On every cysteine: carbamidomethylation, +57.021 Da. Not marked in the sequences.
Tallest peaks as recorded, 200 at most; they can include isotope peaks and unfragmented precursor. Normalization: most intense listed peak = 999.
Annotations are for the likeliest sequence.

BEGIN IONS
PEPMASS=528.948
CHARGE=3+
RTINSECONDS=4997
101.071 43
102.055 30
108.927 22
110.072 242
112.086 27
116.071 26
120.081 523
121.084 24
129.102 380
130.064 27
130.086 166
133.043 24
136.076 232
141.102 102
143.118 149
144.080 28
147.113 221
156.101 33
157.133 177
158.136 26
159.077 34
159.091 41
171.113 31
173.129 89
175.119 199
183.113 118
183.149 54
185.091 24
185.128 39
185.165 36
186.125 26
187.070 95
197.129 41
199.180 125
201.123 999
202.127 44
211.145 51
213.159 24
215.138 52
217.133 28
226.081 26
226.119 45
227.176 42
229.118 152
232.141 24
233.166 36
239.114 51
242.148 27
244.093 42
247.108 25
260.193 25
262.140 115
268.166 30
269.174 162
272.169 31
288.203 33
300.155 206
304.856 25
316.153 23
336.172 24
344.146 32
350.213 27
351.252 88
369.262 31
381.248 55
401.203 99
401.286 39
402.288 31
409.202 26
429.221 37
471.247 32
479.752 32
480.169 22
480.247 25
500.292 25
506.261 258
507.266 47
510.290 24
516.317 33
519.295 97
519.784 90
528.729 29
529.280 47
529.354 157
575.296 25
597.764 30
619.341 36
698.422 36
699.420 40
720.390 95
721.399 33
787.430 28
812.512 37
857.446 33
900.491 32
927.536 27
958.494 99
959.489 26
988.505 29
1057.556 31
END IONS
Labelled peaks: y1 +K at 147.113 | y2 +D at 262.140 | y3 +F at 409.202 | y4 +P at 506.261 | y5 +L at 619.341 | y6 +T at 720.390 | y7 +H at 857.446 | y7++ at 429.221 | y8 +T at 958.494 | y8++ at 479.752 | y9 +V at 1057.556 | b2 +N[Deamidated]L at 229.118 | b3 +D at 344.146 | y1-H2O at 129.102 | y1-NH3 at 130.086 | y8-NH3++ at 471.247 | a2 at 201.123 | a3 at 316.153 | internal AL-CO at 157.133 | internal DA-CO at 159.077 | internal LP-CO at 183.149 | internal AL at 185.128 | internal LV-CO at 185.165 | internal DA at 187.070 | internal TL-H2O at 197.129 | internal LP at 211.145 | internal LV at 213.159 | internal TL at 215.138 | internal TH at 239.114 | internal LDA at 300.155 | H immonium at 110.072 | F immonium at 120.081 | F immonium M+1 at 121.084 | internal AL-CO M+1 at 158.136 | a2 M+1 at 202.127 | y4 M+1 at 507.266 | y6 M+1 at 721.399
Proposed sequence: N[Deamidated]LDALVTHTLPFDK (almost certain)
Mods: deamidation on N1
Monoisotopic mass: 1583.8195 Da
Intensity explained: 58%
Organism: Homo sapiens
Order not fixed by the main ion series: N1-L2, A4-L5

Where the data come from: Sample organism: Homo sapiens. Sample details: material: liver tissue; method: LC-MS/MS, Q Exactive HF. The data were collected using HCD fragmentation.